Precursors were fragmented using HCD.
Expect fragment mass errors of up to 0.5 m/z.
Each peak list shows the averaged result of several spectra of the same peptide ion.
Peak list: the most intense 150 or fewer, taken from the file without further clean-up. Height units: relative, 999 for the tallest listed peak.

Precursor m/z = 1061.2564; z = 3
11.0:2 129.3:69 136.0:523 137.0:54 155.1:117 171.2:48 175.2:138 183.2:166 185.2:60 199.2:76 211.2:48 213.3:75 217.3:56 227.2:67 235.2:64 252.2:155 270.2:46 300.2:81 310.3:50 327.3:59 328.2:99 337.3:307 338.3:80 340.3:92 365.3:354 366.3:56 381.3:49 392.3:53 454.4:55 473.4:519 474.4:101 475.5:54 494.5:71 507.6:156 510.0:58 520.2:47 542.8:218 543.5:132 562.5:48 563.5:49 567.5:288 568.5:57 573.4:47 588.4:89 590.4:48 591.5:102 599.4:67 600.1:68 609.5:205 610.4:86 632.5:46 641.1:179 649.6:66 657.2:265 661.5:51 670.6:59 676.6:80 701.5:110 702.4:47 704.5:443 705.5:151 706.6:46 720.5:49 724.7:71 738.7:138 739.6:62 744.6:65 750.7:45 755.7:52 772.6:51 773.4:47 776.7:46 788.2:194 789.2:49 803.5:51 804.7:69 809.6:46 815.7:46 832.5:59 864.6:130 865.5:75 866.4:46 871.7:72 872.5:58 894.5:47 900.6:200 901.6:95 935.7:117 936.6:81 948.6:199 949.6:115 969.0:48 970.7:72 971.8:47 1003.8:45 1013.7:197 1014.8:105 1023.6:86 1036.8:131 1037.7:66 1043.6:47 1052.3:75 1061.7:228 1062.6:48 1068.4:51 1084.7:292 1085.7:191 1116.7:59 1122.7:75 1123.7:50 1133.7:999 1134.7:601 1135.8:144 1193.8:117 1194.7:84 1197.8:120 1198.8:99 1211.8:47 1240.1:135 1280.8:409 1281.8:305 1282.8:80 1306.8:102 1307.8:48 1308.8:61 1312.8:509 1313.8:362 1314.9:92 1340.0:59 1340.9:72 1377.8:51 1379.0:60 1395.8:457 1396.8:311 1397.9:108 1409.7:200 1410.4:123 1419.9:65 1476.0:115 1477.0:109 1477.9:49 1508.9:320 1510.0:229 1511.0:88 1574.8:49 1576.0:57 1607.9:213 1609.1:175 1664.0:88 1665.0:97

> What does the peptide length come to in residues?
A total of 29 residues.

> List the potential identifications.
PGPLPELPVLALDYVVLDFPTAYIDGLKR
Reliability: confident, 99%

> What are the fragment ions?
* 175.2 = y1
* 473.4 = y4
* 588.4 = y5
* 701.5 = y6
* 864.6 = y7
* 1036.8 = y9
* 1133.7 = y10
* 567.5 = y10^2
* 1280.8 = y11
* 641.1 = y11^2
* 1395.8 = y12
* 1508.9 = y13
* 1607.9 = y14
* 804.7 = y14^2
* 1240.1 = y22^2
* 1409.7 = y25^2
* 155.1 = b2
* 252.2 = b3
* 365.3 = b4
* 591.5 = b6
* 704.5 = b7
* 900.6 = b9
* 1013.7 = b10
* 1084.7 = b11
* 1197.8 = b12
* 1312.8 = b13
* 1476.0 = b14
* 738.7 = b14^2
* 788.2 = b15^2
* 1116.7 = y10-17
* 1377.8 = y12-18
* 573.4 = b6-18
* 337.3 = a4
* 935.7 = y8 or y16^2
* 136.0 = Imm-Y
* 366.3 = b4 M+1
* 474.4 = y4 M+1
* 702.4 = y6 M+1
* 705.5 = b7 M+1
* 865.5 = y7 M+1
* 901.6 = b9 M+1
* 1014.8 = b10 M+1
* 1037.7 = y9 M+1
* 1085.7 = b11 M+1
* 1134.7 = y10 M+1
* 1198.8 = b12 M+1
* 1281.8 = y11 M+1
* 1313.8 = b13 M+1
* 1396.8 = y12 M+1
* 1477.0 = b14 M+1
* 1510.0 = y13 M+1
* 1609.1 = y14 M+1